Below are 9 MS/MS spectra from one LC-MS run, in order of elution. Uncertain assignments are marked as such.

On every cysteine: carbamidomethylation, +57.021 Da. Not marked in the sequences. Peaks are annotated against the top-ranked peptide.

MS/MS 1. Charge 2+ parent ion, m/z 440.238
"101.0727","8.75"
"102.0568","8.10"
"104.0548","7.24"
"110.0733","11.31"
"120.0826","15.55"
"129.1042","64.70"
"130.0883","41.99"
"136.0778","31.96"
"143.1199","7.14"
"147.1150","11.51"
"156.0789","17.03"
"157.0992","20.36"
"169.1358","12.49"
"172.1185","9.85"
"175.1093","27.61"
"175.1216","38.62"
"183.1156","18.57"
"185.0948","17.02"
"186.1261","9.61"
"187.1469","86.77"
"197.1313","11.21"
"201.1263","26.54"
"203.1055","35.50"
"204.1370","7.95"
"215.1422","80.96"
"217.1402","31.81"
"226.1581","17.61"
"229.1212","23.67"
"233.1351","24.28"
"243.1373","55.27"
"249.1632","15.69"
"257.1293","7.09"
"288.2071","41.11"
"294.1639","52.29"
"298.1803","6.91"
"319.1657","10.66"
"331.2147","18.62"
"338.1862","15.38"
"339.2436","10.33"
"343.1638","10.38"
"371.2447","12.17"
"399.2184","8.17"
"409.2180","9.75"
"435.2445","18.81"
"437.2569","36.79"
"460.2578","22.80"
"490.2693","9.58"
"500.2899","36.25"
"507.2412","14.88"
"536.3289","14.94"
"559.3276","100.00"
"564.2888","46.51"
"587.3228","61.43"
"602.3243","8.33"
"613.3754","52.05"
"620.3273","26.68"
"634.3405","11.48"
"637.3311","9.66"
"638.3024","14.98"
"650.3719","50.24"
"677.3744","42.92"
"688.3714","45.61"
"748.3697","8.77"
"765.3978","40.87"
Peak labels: 102.06 = imm. E, 104.05 = imm. M, 175.11 = a(2), 175.12 = y(1), 185.09 = b(2)-H2O, 203.11 = b(2), 298.18 = b(3)-H2O, 371.24 = y(3)-CH4SO, 435.24 = y(3), 500.29 = y(4)-CH4SO, 564.29 = y(4), 613.38 = y(5)-CH4SO, 677.37 = y(5)
Call: TTIEIM[+15.9949]R
Confidence: 65%
Alternatives: TTLEIM[+15.9949]R - 25%
Leucine and isoleucine cannot be told apart here.

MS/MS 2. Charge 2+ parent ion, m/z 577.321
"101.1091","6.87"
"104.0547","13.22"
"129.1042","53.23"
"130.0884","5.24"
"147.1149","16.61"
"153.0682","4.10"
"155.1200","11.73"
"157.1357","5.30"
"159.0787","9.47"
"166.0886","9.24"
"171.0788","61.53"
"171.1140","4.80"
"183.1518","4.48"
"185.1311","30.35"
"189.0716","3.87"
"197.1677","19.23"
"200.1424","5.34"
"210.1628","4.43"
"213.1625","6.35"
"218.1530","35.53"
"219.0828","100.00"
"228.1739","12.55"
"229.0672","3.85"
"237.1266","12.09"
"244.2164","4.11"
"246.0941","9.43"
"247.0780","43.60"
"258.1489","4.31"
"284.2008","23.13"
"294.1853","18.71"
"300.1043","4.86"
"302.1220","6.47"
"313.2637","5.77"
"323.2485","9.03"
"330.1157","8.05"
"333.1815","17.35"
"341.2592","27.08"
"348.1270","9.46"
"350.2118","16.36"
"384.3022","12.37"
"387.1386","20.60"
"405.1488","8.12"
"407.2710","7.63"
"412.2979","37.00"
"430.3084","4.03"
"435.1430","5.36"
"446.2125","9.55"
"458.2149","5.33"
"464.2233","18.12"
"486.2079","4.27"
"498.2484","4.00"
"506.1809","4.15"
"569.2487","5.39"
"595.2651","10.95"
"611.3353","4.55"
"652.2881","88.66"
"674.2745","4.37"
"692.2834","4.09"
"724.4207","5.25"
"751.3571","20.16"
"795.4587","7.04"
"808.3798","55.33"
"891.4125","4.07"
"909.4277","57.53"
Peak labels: 104.05 = imm. M, 229.07 = b(2)-NH3, 246.09 = b(2), 498.25 = y(4), 611.34 = y(5), 724.42 = y(6), 795.46 = y(7)
Call: MNIALIAHDR
Confidence: 80%
Alternatives: another sequence or form - 20%
Probable second peptide in the scan: DMTGVGMMDAK (2+, m/z 578.25): 147.11 = y(1), 218.15 = y(2), 247.08 = b(2), 333.18 = y(3), 348.13 = b(3), 405.15 = b(4), 464.22 = y(4), 595.27 = y(5), 652.29 = y(6), 692.28 = b(7), 751.36 = y(7), 808.38 = y(8), 909.43 = y(9)

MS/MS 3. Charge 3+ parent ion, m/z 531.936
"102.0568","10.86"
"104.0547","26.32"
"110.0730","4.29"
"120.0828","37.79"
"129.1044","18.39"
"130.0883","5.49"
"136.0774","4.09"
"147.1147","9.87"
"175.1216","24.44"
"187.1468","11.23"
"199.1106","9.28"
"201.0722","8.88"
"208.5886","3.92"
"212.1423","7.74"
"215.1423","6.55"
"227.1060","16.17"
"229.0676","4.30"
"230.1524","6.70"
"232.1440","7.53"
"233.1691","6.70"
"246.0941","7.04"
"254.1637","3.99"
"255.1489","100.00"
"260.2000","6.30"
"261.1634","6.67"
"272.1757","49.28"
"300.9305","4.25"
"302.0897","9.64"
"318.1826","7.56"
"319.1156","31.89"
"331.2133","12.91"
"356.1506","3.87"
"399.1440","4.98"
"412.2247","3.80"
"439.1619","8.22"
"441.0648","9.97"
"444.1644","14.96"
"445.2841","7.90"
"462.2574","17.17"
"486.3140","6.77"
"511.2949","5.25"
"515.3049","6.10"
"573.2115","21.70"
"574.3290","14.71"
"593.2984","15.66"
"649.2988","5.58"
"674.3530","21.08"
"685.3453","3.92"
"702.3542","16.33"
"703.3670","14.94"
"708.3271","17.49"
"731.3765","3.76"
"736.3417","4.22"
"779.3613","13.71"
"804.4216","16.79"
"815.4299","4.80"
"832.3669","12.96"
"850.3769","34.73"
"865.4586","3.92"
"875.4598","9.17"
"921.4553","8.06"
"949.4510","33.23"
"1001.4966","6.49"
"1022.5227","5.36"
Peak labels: 102.06 = imm. E, 104.05 = imm. M, 175.12 = y(1), 212.14 = b(2)-H2O, 230.15 = b(2), 232.14 = y(2), 331.21 = y(3), 462.26 = y(4), 593.30 = y(5), 674.35 = a(6), 702.35 = b(6), 708.33 = y(6), 779.36 = y(7), 815.43 = b(7), 1001.50 = b(9)
Call: KTSQQELADMMVGR
Confidence: 99%

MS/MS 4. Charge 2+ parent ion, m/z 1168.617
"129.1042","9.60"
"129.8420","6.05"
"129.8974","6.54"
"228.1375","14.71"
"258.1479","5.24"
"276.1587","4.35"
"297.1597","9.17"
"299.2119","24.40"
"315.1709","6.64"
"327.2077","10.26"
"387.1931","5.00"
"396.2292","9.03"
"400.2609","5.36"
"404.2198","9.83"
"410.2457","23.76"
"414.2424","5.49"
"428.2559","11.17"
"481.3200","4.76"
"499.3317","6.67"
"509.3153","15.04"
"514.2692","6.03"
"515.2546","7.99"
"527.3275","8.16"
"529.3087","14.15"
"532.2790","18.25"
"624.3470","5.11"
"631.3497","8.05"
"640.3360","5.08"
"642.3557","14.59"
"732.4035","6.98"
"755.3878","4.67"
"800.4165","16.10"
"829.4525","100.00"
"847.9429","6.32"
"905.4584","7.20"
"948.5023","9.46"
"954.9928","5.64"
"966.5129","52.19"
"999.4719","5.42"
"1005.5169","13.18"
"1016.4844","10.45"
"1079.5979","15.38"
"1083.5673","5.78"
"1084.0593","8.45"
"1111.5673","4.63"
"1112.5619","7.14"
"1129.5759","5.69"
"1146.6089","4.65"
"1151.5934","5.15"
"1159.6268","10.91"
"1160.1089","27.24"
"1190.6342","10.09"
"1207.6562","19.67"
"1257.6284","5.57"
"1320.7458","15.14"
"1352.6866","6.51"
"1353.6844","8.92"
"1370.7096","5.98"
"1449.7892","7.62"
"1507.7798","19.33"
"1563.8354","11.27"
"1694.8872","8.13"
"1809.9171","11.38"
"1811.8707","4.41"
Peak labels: 129.10 = y(1)-H2O, 228.14 = b(3), 258.15 = y(2)-H2O, 276.16 = y(2), 299.21 = a(4), 315.17 = internal GGVT, 327.21 = b(4), 387.19 = y(3)-NH3, 400.26 = a(5), 404.22 = y(3), 410.25 = b(5)-H2O, 428.26 = b(5), 499.33 = a(6), 509.32 = b(6)-H2O, 514.27 = y(4)-H2O, 515.25 = y(4)-NH3, 527.33 = b(6), 532.28 = y(4), 624.35 = b(7)-H2O, 631.35 = y(5), 642.36 = b(7), 732.40 = y(6), 755.39 = b(8)-H2O, 829.45 = y(7), 847.94 = y(14)++, 905.46 = y(15)++, 948.50 = y(8)-H2O, 954.99 = y(16)++, 966.51 = y(8), 1005.52 = y(17)++, 1016.48 = b(10), 1079.60 = y(9), 1083.57 = y(19)++, 1084.06 = y(19)++ isotope, 1111.57 = b(11)-H2O, 1129.58 = b(11), 1160.11 = p-NH3++, 1190.63 = y(10)-NH3, 1207.66 = y(10), 1257.63 = b(12), 1320.75 = y(11), 1353.68 = b(13)-NH3, 1370.71 = b(13), 1449.79 = y(12), 1507.78 = b(14), 1563.84 = y(13), 1694.89 = y(14), 1809.92 = y(15)
Call: LGGVTVDMNEIQIHPTVQQEK
Confidence: 98%

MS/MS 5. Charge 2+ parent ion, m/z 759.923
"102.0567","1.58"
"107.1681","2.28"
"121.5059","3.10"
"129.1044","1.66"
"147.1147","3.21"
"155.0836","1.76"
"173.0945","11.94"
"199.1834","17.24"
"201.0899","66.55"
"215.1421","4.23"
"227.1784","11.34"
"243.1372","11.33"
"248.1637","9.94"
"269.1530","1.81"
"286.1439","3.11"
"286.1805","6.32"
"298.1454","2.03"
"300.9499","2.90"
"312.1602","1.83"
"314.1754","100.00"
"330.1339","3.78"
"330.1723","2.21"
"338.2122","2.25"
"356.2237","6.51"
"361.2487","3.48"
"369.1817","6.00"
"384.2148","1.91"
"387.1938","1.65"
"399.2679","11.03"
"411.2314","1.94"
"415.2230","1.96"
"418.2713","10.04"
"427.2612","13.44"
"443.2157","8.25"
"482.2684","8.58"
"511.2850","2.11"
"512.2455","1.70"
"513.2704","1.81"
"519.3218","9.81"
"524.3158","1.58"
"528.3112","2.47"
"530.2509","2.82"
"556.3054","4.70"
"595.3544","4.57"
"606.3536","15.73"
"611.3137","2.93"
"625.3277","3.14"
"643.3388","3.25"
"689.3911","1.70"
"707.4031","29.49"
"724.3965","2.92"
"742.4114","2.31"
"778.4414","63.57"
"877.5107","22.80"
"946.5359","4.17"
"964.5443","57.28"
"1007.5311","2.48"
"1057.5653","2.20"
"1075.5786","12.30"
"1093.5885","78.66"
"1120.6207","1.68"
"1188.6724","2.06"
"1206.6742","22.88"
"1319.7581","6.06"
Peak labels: 286.14 = b(3), 1007.53 = y(8), 1120.62 = y(9)
Call: VADLLDKEIFAER
Confidence: 90%

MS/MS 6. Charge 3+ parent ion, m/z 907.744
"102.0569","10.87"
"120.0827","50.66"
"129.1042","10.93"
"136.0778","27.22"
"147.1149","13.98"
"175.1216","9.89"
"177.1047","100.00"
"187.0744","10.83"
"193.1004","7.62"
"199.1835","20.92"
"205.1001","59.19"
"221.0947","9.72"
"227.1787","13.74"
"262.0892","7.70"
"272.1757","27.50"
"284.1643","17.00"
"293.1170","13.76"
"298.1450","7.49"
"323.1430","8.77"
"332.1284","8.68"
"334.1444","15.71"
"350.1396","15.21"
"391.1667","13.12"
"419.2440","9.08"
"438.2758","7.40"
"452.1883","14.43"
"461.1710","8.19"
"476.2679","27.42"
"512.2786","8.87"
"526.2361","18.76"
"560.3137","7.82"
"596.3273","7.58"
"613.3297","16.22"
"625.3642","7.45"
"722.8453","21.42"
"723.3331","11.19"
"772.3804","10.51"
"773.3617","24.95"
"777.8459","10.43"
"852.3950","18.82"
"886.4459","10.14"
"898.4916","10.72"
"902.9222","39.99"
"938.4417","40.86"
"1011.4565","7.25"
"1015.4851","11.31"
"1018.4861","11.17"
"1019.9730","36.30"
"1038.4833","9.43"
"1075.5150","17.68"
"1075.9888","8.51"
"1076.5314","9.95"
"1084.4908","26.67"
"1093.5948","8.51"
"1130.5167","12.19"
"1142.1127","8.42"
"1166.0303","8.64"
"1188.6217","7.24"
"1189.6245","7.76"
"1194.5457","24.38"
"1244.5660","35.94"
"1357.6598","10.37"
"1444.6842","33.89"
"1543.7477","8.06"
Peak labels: 102.06 = imm. E, 120.08 = imm. F, 136.08 = imm. Y, 175.12 = y(1), 177.10 = a(2), 187.07 = internal EG, 193.10 = internal GY-CO, 205.10 = b(2), 221.09 = internal GY, 262.09 = internal TC, 272.18 = y(2), 293.12 = internal YE, 332.13 = internal EGY-H2O, 334.14 = b(3), 350.14 = internal EGY, 391.17 = b(4), 419.24 = y(3), 476.27 = y(4), 613.33 = y(5), 722.85 = y(12)++, 772.38 = y(13)++, 773.36 = y(6), 852.40 = y(14)++, 886.45 = y(7), 902.92 = y(15)++, 938.44 = y(16)++, 1011.46 = y(17)-NH3++, 1015.49 = y(8), 1019.97 = y(17)++, 1075.99 = y(18)-NH3++, 1084.49 = y(18)++, 1130.52 = y(9), 1166.03 = y(19)++, 1194.55 = y(20)++, 1244.57 = y(10), 1357.66 = y(11), 1444.68 = y(12), 1543.75 = y(13)
Call: GFEGYEYATCVSINDEICHGFPR
Confidence: 99%

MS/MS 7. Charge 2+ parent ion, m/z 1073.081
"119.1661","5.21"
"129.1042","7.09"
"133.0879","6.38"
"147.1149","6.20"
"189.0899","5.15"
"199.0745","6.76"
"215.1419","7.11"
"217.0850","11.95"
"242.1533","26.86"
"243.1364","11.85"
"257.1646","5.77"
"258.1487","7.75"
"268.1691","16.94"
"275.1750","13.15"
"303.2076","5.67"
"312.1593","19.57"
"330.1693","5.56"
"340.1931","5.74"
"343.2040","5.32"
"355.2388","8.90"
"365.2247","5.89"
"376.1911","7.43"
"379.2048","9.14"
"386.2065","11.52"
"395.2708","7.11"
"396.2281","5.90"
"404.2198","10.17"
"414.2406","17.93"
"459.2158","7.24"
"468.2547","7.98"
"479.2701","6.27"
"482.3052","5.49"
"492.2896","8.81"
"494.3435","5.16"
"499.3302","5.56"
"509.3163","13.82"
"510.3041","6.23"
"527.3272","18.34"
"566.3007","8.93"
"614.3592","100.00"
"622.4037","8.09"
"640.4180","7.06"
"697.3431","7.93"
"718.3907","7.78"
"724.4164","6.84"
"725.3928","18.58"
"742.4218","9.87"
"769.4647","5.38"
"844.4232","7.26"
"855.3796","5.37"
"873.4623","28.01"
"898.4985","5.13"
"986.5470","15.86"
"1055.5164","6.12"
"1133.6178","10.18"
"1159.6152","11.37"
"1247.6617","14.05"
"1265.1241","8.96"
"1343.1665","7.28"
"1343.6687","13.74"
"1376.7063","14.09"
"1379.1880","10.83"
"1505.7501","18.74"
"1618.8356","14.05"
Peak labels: 129.10 = y(1)-H2O, 147.11 = y(1), 215.14 = internal TI, 242.15 = internal IQ, 243.14 = internal LE, 257.16 = y(2)-H2O, 258.15 = y(2)-NH3, 268.17 = b(3)-H2O, 275.18 = y(2), 340.19 = internal PLE, 343.20 = internal TIQ, 355.24 = internal IQL, 386.21 = y(3)-H2O, 396.23 = b(4)-H2O, 404.22 = y(3), 414.24 = b(4), 468.25 = internal QPLE, 499.33 = a(5), 509.32 = b(5)-H2O, 510.30 = b(5)-NH3, 527.33 = b(5), 614.36 = y(5), 622.40 = b(6)-H2O, 640.42 = b(6), 725.39 = y(6)-NH3, 742.42 = y(6), 873.46 = y(7), 898.50 = b(8), 986.55 = y(8), 1133.62 = y(9), 1159.62 = b(10), 1247.66 = y(10), 1376.71 = y(11), 1505.75 = y(12), 1618.84 = y(13)
Call: ATIQLLEENFIMQPLEQK
Confidence: 99%

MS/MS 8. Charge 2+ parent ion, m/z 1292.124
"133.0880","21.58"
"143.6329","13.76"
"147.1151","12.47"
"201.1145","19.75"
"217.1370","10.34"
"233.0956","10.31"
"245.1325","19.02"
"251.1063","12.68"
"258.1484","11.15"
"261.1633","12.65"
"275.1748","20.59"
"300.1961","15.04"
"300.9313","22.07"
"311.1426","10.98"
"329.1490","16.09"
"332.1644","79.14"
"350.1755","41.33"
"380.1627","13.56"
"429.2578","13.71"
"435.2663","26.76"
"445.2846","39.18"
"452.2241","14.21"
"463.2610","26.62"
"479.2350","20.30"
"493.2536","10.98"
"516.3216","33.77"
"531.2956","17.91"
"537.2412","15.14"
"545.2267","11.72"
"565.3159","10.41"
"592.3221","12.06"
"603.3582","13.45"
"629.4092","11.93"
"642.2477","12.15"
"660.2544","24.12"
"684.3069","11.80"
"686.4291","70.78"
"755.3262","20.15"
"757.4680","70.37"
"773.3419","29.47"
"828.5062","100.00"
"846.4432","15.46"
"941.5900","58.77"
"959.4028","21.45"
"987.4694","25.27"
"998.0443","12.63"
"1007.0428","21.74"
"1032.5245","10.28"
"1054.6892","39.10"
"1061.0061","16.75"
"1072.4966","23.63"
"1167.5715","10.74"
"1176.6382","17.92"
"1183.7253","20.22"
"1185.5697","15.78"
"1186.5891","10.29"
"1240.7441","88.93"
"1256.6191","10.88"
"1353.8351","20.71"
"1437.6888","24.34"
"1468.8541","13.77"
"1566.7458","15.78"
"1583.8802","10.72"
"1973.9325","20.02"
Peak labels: 147.12 = y(1), 233.10 = b(2)-H2O, 251.11 = b(2), 300.20 = internal SVI, 332.16 = b(3)-H2O, 350.18 = b(3), 435.27 = a(4), 463.26 = b(4), 537.24 = internal PFYE, 592.32 = b(5)-H2O, 603.36 = y(5), 846.44 = y(7), 987.47 = y(16)++, 1032.52 = y(8), 1061.01 = y(17)++, 1437.69 = b(12), 1566.75 = y(13), 1973.93 = y(16)
Call: YSVIFPFYEFGSNWNETNQLK
Confidence: 85%
Alternatives: another sequence or form - 15%

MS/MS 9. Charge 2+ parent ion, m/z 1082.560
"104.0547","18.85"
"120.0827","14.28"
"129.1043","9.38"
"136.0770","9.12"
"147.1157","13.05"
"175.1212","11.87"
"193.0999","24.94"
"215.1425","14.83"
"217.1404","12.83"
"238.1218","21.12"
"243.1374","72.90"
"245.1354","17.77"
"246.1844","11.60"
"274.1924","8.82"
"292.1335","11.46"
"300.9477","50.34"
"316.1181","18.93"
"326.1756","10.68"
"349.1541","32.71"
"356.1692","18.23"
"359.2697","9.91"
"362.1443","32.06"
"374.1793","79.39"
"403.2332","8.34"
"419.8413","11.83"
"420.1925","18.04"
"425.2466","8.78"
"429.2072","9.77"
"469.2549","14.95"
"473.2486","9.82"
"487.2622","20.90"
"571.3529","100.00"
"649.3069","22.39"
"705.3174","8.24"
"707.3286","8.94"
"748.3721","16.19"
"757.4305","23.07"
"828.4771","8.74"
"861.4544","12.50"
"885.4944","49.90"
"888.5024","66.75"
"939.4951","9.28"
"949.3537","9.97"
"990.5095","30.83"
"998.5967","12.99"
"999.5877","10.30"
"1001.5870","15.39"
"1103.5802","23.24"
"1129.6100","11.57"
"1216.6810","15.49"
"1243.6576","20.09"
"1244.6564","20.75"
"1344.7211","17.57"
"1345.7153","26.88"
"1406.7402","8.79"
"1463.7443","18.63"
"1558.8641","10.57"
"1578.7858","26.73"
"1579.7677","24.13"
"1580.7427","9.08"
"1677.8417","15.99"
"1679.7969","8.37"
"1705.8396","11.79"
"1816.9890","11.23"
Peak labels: 104.05 = imm. M, 129.10 = y(1)-H2O, 136.08 = imm. Y, 147.12 = y(1), 215.14 = a(2), 217.14 = internal LM-CO, 243.14 = b(2), 245.14 = internal LM, 246.18 = y(2), 326.18 = internal PDL, 356.17 = b(3)-H2O, 359.27 = y(3), 374.18 = b(3), 425.25 = internal PDLV, 469.25 = b(4)-H2O, 487.26 = b(4), 571.35 = y(5), 757.43 = y(6), 828.48 = y(7), 885.49 = y(8), 998.60 = y(9), 1129.61 = y(10), 1243.66 = y(11), 1244.66 = y(11) isotope, 1406.74 = y(12), 1463.74 = y(13), 1578.79 = y(14), 1677.84 = y(15)
Call: ELMIVDGYNMIGAWPDLVK
Confidence: 99%

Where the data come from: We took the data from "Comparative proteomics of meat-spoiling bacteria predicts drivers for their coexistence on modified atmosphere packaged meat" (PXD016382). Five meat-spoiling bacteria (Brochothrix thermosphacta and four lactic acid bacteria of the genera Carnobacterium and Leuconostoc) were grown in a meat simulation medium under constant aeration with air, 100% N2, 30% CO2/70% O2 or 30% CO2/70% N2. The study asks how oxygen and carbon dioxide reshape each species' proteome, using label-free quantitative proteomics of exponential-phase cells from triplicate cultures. Conditions of this sample: material: bacterial cells; medium: meat simulation medium; time: exponential growth phase. The proteins were cleaved with trypsin. Run on Q Exactive HF-X, fragmented with HCD.